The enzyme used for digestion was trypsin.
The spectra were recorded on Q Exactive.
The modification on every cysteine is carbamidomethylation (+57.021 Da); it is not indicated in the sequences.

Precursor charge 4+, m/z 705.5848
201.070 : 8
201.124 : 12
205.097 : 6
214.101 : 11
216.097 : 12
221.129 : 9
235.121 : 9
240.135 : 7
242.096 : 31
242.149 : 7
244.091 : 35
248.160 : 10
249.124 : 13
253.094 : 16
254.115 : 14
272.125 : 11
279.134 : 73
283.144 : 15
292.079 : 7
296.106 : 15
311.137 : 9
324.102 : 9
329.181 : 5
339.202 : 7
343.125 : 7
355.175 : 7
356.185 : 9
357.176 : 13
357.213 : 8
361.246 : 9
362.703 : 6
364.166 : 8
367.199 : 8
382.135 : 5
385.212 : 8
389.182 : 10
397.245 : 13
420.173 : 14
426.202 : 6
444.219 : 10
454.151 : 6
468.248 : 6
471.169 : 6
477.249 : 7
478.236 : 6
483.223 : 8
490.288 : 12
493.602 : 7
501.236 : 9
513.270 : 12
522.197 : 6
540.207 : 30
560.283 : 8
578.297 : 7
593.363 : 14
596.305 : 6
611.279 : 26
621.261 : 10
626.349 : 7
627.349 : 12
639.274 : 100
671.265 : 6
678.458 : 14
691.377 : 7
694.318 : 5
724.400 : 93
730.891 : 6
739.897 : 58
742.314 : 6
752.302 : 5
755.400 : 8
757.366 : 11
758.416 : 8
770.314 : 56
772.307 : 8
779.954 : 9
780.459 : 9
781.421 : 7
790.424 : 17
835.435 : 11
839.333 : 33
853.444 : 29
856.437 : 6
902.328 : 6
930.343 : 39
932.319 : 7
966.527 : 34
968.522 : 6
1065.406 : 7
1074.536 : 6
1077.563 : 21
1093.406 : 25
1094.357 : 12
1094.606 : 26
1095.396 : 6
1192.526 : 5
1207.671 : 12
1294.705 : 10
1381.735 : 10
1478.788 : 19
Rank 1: HDETGVMCYFTPSSIQLEPHELTK
Confidence: very high
Modifications: only the fixed ones
Elemental formula: C123H187N31O41S2
Calculated mass: 2818.2942 Da
Mass error: +5.6 ppm
Share of listed intensity explained: 62%
Bonds covered: 20 of 23
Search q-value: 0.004
Neutral mass: 2818.310 Da
Stretches of unproven order: H1-D2, I15-Q16, T23-K24
Ion assignments: 248.160 y2 | 361.246 y3 | 490.288 y4 | 627.349 y5 | 724.400 y6 | 362.703 y6^2 | 853.444 y7 | 966.527 y8 | 1207.671 y10 | 1294.705 y11 | 1381.735 y12 | 691.377 y12^2 | 1478.788 y13 | 739.897 y13^2 | 493.602 y13^3 | 790.424 y14^2 | 253.094 b2 | 382.135 b3 | 242.096 b4^2 | 540.207 b5 | 639.274 b6 | 770.314 b7 | 930.343 b8 | 1093.406 b9 | 671.265 b11^2 | 835.435 y7-H2O | 1077.563 y9-NH3 | 730.891 y13-H2O^2 | 781.421 y14-H2O^2 | 522.197 b5-H2O | 621.261 b6-H2O | 311.137 b6-H2O^2 | 752.302 b7-H2O | 611.279 a6 | 201.124 int. SI | 221.129 int. FT-CO | 235.121 int. PH | 242.149 int. IQ | 249.124 int. FT | 254.115 int. PSS-H2O | 272.125 int. PSS | 292.079 int. MC | 296.106 int. CY-CO | 324.102 int. CY | 329.181 int. SIQ | 468.248 int. QLEP | 471.169 int. CYF | 477.249 int. LEPH | 513.270 int. PSSIQ | 578.297 int. PHELT | 626.349 int. PSSIQL